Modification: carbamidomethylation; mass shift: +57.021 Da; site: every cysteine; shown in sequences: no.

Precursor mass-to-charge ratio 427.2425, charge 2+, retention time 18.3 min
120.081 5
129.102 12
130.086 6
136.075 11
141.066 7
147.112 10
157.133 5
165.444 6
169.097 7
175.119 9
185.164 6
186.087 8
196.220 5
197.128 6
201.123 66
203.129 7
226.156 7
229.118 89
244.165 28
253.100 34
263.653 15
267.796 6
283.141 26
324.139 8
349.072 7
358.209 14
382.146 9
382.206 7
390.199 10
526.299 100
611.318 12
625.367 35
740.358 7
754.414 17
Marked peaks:
- 147.112: y(1) +K
- 244.165: y(2) +P
- 358.209: y(3) +N
- 526.299: y(5) +PA
- 263.653: y(5)^2
- 625.367: y(6) +V
- 754.414: y(7) +E
- 229.118: b(2) +VE
- 129.102: y(1)-18
- 130.086: y(1)-17
- 226.156: y(2)-18
- 201.123: a(2)
- 169.097: int PA
- 186.087: int AN
- 197.128: int VP
- 283.141: int PAN
- 382.206: int VPAN
Ranking:
1. VEVPANPK (very high)
Monoisotopic mass: 852.4705 Da
Precursor mass error: -0.1 ppm
Matched intensity: 75%
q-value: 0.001
Neutral mass: 852.470 Da
Residues whose order the peaks leave open: P4-A5

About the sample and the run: Cleavage enzyme: trypsin. The spectra come from Q Exactive HF, and fragmentation was by HCD.